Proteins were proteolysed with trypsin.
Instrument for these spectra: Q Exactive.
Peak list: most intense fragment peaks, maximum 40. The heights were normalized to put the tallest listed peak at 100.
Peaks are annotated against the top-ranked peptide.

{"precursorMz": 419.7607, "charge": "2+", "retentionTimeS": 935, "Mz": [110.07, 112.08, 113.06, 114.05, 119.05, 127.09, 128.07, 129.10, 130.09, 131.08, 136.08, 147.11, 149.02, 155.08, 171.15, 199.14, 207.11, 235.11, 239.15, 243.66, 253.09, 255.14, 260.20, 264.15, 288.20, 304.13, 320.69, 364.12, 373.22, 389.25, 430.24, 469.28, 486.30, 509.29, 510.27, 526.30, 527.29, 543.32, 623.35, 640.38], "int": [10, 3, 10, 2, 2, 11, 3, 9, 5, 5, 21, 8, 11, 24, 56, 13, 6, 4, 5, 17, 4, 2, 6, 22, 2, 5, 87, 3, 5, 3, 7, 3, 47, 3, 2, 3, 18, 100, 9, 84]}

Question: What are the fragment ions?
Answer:
- int PG-CO, 127.09
- int PG, 155.08
- a2, 171.15
- b2, 199.14
- y4++, 243.66
- y2, 288.20
- y6++, 320.69
- y3, 389.25
- y4-NH3, 469.28
- y4, 486.30
- y5-NH3, 526.30
- y5, 543.32
- y6-NH3, 623.35
- y6, 640.38

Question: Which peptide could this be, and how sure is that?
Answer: VVPGPTRL
Confidence: 0.99

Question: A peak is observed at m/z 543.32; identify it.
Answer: The m/z 543.32 peak is y5, meaning the last 5 residues (GPTRL), charge 1+.

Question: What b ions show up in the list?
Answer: b2.

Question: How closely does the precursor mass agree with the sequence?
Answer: Theory gives m/z 419.7609; the error is then -0.5 ppm.

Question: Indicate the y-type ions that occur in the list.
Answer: y2, y3, y4, y5 and y6.